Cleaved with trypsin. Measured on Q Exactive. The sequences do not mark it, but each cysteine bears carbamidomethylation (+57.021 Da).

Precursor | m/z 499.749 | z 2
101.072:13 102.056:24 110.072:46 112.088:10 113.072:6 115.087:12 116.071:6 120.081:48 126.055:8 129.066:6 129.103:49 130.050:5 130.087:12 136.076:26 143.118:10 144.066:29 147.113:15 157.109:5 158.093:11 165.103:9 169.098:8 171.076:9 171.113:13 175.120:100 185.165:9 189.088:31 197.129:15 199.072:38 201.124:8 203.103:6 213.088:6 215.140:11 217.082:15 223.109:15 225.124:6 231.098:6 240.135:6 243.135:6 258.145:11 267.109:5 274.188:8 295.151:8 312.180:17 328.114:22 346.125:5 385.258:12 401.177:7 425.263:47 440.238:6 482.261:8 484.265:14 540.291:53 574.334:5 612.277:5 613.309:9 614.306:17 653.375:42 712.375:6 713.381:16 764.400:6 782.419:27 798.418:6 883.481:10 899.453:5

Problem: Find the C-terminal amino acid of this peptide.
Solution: It is arginine (R).

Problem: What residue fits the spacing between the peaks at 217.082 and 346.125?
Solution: The observed gap, 129.043, agrees with the residue mass of glutamate (E), 129.043.

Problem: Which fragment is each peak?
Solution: y1+ +R at 175.120, y2+ +H at 312.180, y3+ +I at 425.263, y4+ +D at 540.291, y5+ +I at 653.375, y6+ +E at 782.419, b2+ +DT at 217.082, b3+ +E at 346.125, y1-H2O+ at 157.109, y1-NH3+ at 158.093, y2-NH3+ at 295.151, y6-H2O+ at 764.400, b2-H2O+ at 199.072, b3-H2O+ at 328.114, a2+ at 189.088, internal-TE-CO at 203.103, internal-TE-H2O at 213.088, internal-EI-CO at 215.140, internal-EI-H2O at 225.124, internal-TE at 231.098, internal-EI at 243.135, imm(E) at 102.056, imm(H) at 110.072, imm(R-NH3) at 112.088

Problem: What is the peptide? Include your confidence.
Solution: DTEIDIHR, confident, 99%

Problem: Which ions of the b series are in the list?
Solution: b2 and b3.

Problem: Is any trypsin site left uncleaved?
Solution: No missed cleavages.

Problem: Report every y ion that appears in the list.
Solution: y1, y2, y3, y4, y5 and y6.